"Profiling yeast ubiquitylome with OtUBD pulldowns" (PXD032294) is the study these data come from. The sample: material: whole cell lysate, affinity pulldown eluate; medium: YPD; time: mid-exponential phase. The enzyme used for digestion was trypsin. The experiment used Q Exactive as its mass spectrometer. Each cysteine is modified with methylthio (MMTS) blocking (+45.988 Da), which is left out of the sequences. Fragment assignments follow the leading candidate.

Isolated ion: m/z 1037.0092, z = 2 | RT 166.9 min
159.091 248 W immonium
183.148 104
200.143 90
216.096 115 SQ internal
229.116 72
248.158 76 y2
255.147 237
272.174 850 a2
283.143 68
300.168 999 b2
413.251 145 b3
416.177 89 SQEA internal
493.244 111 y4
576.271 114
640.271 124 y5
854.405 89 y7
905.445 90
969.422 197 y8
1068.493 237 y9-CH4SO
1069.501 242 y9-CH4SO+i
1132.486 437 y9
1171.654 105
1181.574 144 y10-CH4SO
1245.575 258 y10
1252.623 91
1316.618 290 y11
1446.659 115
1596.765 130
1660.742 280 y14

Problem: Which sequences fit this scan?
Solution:
  WLISQEAIYDTIM(ox)NMTK: 85%
  WLISQEAIYDTIMNM(ox)TK: 10%